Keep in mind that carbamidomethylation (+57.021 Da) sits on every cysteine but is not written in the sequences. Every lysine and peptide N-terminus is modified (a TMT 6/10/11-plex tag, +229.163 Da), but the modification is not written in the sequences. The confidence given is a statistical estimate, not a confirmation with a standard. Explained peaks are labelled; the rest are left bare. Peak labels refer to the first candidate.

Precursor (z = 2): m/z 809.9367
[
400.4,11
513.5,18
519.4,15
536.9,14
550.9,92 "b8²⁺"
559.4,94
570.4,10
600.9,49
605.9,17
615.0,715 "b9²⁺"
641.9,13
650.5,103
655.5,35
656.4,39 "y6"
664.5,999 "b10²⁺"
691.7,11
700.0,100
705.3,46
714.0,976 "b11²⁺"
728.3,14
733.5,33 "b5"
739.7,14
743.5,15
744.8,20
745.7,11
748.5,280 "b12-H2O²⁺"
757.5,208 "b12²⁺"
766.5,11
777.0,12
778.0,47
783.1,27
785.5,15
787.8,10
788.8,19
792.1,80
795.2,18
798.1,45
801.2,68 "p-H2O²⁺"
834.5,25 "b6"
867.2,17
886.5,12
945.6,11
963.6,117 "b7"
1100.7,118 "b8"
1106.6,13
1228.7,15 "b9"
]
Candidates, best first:
#1 GILGYTEHQVVSS (prob. 0.99)
Modified residues: only the fixed ones; Elemental formula: C69[13C]4H116N17[15N]O23; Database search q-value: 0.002; Species: Homo sapiens; Specificity: one end was not made by the enzyme; Order not shown by the fragments: G1-Y5

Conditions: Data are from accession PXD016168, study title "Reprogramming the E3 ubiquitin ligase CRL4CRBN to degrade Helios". The sample originates from Homo sapiens. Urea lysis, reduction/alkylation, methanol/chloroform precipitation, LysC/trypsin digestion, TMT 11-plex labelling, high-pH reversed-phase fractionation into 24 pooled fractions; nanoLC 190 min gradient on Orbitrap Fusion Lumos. Sample details: run type: fraction series; strain: Jurkat; material: cells; health: T-cell acute lymphoblastic leukemia cell line; time: 4 hours; tmt channels: vehicle (DMSO) x3, ALV1 1 µM, ALV2 1 µM; fraction: 12. Proteins were cut into peptides with trypsin. MS instrument: Orbitrap Fusion Lumos | fragmentation: CID. The fragment scans are low resolution (about ±0.5 m/z).